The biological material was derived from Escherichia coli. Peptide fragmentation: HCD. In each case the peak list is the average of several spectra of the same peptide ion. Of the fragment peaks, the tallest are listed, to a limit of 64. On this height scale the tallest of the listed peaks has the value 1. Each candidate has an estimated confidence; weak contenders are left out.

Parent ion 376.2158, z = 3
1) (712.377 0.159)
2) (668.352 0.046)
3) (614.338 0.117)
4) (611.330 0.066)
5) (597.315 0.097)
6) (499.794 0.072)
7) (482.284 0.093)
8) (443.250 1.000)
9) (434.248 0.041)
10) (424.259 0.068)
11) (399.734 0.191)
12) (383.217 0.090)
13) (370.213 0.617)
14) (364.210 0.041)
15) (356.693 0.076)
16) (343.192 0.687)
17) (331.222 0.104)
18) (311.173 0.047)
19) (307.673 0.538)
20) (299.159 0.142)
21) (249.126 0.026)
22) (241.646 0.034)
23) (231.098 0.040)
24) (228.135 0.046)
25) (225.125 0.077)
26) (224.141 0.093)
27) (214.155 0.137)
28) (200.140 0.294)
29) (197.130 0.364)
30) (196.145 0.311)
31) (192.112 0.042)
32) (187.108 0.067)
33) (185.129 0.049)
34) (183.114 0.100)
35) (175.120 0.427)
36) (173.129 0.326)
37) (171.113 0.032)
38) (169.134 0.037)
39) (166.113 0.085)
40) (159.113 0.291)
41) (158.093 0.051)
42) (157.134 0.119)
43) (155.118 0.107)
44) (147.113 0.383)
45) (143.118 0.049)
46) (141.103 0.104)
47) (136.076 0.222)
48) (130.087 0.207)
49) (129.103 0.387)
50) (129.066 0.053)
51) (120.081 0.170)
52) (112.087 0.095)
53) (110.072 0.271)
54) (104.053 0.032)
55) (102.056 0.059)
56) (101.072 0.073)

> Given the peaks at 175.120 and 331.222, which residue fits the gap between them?
The gap amounts to 156.102; the matching residue is arginine (R) at residue mass 156.101.

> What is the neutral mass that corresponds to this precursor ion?
1125.626 Da; that is (m/z − 1.00728) times 3.

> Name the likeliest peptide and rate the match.
QLSLAPGERR
Confidence: firm, 99%
Other contenders: n/a

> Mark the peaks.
[(101.072, "a1"), (102.056, "imm E"), (112.087, "imm R-NH3"), (157.134, "internal LA-CO"), (158.093, "y1-NH3"), (166.113, "y2^2+"), (175.120, "y1"), (185.129, "internal LA"), (214.155, "a2"), (224.141, "b2-H2O"), (225.125, "b2-NH3"), (299.159, "y5-NH3^2+"), (307.673, "y5^2+"), (311.173, "b3-H2O"), (331.222, "y2"), (343.192, "y6^2+"), (370.213, "p-H2O^3+"), (399.734, "y7^2+"), (424.259, "b4-H2O"), (434.248, "y8-H2O^2+"), (443.250, "y8^2+"), (499.794, "y9^2+"), (597.315, "y5-NH3"), (614.338, "y5"), (668.352, "y6-NH3")]

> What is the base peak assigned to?
The ion y8^2+ accounts for m/z 443.250: the last 8 residues (SLAPGERR), charge 2+.

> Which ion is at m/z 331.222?
m/z 331.222 is labelled y2, which refers to the last 2 residues (RR), charge 1+.

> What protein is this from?
Cell division protein FtsP (ftsP, P26648), residues 270 to 279.